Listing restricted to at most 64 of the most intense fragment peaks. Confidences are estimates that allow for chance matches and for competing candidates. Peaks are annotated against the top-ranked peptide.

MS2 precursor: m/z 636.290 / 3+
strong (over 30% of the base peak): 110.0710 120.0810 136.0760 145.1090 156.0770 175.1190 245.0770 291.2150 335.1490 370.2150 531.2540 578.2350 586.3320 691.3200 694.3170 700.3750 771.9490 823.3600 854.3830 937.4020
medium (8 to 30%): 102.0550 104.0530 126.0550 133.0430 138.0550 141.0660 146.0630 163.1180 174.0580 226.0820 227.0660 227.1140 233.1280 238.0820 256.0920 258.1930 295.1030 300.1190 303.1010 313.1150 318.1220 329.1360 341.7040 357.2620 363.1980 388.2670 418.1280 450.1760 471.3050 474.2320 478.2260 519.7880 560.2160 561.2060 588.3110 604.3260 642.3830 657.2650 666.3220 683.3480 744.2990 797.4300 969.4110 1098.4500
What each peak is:
ion	m/z
Imm-Y	136.0760
b7	937.4020
Imm-H	110.0710
b6	823.3600
cleaved tag	145.1090
b4	531.2540
b5	694.3170
y1	156.0770
Imm-E	102.0550
a5	666.3220
y6	657.2650
y7	744.2990
int PSD	300.1190
Imm-M	104.0530
y2	227.1140
b3	474.2320
y5	560.2160
y6^2	329.1360
Putative peptide: (itraq4)-AEEGYENLLSPSDMAH - 0.99
Explained intensity: 32%
Bond coverage: 10 of 15
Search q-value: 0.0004
Observed mass: 1905.848 Da
Order taken from the database: A1-E3, S12-M14

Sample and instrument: The sample under study is from Mus musculus. The sample: material: sperm; itraq mix: Cmtm4 knockout and wild type. Proteolysis was carried out with trypsin. These spectra were measured on Q Exactive.